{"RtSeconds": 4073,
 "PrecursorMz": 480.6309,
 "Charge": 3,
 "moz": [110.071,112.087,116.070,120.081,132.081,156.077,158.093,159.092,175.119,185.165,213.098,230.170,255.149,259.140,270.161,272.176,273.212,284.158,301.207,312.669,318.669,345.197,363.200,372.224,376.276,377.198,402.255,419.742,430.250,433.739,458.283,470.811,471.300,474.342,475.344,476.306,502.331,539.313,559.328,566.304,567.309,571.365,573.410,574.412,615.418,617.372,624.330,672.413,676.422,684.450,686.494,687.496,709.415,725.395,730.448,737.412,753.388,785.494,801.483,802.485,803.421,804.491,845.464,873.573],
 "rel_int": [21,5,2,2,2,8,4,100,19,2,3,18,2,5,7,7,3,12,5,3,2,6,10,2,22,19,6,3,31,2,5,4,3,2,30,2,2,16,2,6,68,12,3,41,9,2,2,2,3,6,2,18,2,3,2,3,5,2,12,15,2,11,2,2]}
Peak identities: y1 +K[TMT6plex] 376.276, y2 +V 475.344, y3 +V 574.412, y4 +I 687.496, y5 +W 873.573, b1 +[TMT6plex]-A 301.207, b2 +E 430.250, b3 +H 567.309, b3++ 284.158, b4 +W 753.388, b4++ 377.198, b5++ +I 433.739, a1 273.212, a2 402.255, a3 539.313, a4 725.395, immonium H 110.071, immonium W 159.092, cleaved tag 230.170
Possible sequences:
- [TMT6plex]-AEHWIVVK[TMT6plex]	0.99
Modifications: a TMT 6/10/11-plex tag on the N-terminus and a TMT 6/10/11-plex tag on K8
Molecular formula: C63[13C]8H112N14[15N]2O15
Precursor error: +0.5 ppm
Share of listed intensity explained: 66%
Cleavages seen: 7 of 7
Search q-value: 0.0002
Residues whose order the peaks leave open: none

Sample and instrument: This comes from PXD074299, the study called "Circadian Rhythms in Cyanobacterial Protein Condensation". The analysed material came from Synechococcus elongatus PCC 7942 = FACHB-805. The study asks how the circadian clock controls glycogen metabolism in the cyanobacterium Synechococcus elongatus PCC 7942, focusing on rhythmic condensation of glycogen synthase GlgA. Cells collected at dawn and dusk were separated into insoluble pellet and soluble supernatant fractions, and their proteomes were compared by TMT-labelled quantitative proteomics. Recorded for this sample: strain: PCC 7942; time: dusk; extract: insoluble pellet fraction. The digesting enzyme was trypsin. The instrument was Orbitrap Fusion Lumos, and the fragmentation method was HCD.